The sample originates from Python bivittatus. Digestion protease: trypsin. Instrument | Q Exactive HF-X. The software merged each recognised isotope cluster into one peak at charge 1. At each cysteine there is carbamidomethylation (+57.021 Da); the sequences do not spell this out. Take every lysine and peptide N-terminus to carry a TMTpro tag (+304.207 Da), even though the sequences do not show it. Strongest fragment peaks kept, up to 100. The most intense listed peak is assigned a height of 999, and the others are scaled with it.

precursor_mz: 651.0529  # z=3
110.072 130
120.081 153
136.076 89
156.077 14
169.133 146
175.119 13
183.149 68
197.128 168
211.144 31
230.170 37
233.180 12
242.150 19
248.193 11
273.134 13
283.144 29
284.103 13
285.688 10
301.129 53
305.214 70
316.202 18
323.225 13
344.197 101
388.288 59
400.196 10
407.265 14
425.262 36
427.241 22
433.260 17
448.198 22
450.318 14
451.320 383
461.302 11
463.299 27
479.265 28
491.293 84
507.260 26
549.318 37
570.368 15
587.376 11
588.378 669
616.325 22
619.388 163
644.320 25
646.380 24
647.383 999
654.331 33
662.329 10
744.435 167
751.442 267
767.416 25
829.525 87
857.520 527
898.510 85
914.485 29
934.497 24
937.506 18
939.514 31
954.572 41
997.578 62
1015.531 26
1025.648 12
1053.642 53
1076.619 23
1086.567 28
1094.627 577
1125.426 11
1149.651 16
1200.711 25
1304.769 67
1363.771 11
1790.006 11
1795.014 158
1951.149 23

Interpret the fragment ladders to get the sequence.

At charge 3+, a precursor m/z of 651.0529 gives a neutral mass of 1950.137 Da.

We read the y series from the C-terminus, starting from water plus a proton (19.018):
y1 451.320: +432.302 = K(+304.21)
y2 588.378: +137.058 = H
y3 751.442: +163.064 = Y
y4 898.510: +147.068 = F
y5 997.578: +99.068 = V
y6 1094.627: +97.049 = P
y8 1304.769: +210.142 = a gap that may be L/I + P (this step gives no order)
Delta mass, final y ion to intact peptide (MH+): 646.38 = a gap that may be R + W, after taking off the terminal +304.21 (this step gives no order)

The b series is read from the N-terminus and starts from a proton (1.007):
b1 491.293: +490.286 = W with the terminal +304.21
b 647.383: +156.090 = a gap that may be R, or G + V (this step gives no order)
b 744.435: +97.052 = P
b 857.520: +113.085 = L/I
b 954.572: +97.052 = P
b 1053.642: +99.070 = V
b 1200.711: +147.069 = F
b 1363.771: +163.060 = Y
How far from the last b ion to MH+ minus water? 569.36 = a gap that may be H + K(+304.21) (this step gives no order)

From these steps alone: W{156.090}PLPVFYHK. Any L could be I.

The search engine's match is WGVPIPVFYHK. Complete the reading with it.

156.090 Da is GV, whose residues add up to 156.090.
The peptide's calculated mass is 1950.138 Da.

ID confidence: 99%
Fragment annotation: {"y1": 451.320, "y2": 588.378, "y3": 751.442, "y4": 898.510, "y5": 997.578, "y6": 1094.627, "y8": 1304.769, "b1": 491.293, "b3": 647.383, "b4": 744.435, "b5": 857.520, "b6": 954.572, "b7": 1053.642, "b8": 1200.711, "b9": 1363.771, "y2-H2O": 570.368, "a1": 463.299, "a3": 619.388, "a5": 829.525, "a7": 1025.648, "precursor": 1951.149, "internal-VP-CO": 169.133, "internal-PI-CO": 183.149, "internal-VP": 197.128, "internal-PI": 211.144, "internal-YH-CO": 273.134, "internal-YH": 301.129, "internal-PVF": 344.197, "internal-VPIP": 407.265, "internal-FYH": 448.198, "internal-PVFY": 507.260, "internal-PVFYH": 644.320, "imm(H)": 110.072, "imm(F)": 120.081, "imm(Y)": 136.076, "intact tag": 305.214}